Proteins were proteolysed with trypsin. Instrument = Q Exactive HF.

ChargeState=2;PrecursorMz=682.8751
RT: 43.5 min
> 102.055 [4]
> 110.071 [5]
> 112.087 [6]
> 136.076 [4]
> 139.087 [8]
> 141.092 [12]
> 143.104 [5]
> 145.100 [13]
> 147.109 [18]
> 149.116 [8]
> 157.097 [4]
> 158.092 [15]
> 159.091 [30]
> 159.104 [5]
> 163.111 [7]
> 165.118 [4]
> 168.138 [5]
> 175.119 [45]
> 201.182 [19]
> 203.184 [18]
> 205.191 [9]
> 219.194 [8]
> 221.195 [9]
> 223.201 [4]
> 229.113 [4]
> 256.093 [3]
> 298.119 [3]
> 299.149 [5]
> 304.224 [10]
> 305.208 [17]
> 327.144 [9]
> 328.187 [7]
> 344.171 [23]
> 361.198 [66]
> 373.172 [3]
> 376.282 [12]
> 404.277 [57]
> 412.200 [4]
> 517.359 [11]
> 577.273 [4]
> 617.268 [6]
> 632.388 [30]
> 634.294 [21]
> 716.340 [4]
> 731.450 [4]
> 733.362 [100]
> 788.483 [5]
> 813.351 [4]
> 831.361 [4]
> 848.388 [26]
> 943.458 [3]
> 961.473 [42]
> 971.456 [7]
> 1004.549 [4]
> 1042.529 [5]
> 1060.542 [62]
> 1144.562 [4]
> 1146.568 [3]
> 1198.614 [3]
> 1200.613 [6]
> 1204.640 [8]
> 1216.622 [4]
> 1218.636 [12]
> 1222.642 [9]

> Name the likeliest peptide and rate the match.
(itraq8)-VIDVGSEWR
Confidence: firm

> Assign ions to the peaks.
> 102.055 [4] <immonium E>
> 110.071 [5] <none>
> 112.087 [6] <immonium R-NH3>
> 136.076 [4] <none>
> 139.087 [8] <none>
> 141.092 [12] <none>
> 143.104 [5] <none>
> 145.100 [13] <none>
> 147.109 [18] <none>
> 149.116 [8] <none>
> 157.097 [4] <VG internal>
> 158.092 [15] <y1-NH3>
> 159.091 [30] <immonium W>
> 159.104 [5] <none>
> 163.111 [7] <none>
> 165.118 [4] <none>
> 168.138 [5] <none>
> 175.119 [45] <y1>
> 201.182 [19] <none>
> 203.184 [18] <none>
> 205.191 [9] <none>
> 219.194 [8] <none>
> 221.195 [9] <none>
> 223.201 [4] <none>
> 229.113 [4] <none>
> 256.093 [3] <none>
> 298.119 [3] <none>
> 299.149 [5] <none>
> 304.224 [10] <none>
> 305.208 [17] <none>
> 327.144 [9] <none>
> 328.187 [7] <IDV internal>
> 344.171 [23] <y2-NH3>
> 361.198 [66] <y2>
> 373.172 [3] <VGSE internal>
> 376.282 [12] <a1>
> 404.277 [57] <b1>
> 412.200 [4] <none>
> 517.359 [11] <b2>
> 577.273 [4] <y4>
> 617.268 [6] <y5-NH3>
> 632.388 [30] <b3>
> 634.294 [21] <y5>
> 716.340 [4] <y6-NH3>
> 731.450 [4] <none>
> 733.362 [100] <y6>
> 788.483 [5] <b5>
> 813.351 [4] <none>
> 831.361 [4] <y7-NH3>
> 848.388 [26] <y7>
> 943.458 [3] <y8-H2O>
> 961.473 [42] <y8>
> 971.456 [7] <none>
> 1004.549 [4] <b7>
> 1042.529 [5] <none>
> 1060.542 [62] <none>
> 1144.562 [4] <none>
> 1146.568 [3] <none>
> 1198.614 [3] <none>
> 1200.613 [6] <none>
> 1204.640 [8] <none>
> 1216.622 [4] <none>
> 1218.636 [12] <none>
> 1222.642 [9] <none>

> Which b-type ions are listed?
b1, b2, b3, b5 and b7.